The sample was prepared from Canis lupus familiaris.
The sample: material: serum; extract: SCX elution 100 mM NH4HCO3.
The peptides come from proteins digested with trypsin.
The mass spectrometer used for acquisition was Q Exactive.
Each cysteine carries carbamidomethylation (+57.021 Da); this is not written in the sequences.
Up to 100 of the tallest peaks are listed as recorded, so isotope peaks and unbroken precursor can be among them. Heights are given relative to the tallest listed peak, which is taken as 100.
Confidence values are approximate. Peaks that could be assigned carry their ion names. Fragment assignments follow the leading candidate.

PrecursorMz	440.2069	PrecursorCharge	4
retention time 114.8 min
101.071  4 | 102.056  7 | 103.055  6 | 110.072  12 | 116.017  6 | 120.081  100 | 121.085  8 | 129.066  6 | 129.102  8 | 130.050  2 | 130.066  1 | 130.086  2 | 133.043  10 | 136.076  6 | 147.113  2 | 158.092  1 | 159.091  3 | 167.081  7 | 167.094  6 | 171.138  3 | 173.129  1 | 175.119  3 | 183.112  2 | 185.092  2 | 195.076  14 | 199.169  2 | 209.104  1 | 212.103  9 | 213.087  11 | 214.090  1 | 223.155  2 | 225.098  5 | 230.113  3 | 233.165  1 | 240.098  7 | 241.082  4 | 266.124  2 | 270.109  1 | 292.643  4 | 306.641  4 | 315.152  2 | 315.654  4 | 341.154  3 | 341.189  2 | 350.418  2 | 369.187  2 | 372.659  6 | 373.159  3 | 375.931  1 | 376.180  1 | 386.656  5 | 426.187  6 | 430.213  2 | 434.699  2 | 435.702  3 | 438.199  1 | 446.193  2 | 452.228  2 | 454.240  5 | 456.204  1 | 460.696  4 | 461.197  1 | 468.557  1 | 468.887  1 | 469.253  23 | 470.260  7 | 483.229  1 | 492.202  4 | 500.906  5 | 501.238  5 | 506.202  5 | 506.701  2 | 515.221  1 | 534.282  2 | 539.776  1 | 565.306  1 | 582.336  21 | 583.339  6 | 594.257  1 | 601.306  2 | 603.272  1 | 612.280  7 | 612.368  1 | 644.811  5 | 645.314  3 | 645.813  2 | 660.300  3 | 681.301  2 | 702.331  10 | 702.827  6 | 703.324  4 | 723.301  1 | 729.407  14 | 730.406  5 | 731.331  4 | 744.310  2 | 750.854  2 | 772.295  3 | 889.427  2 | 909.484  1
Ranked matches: no reliable match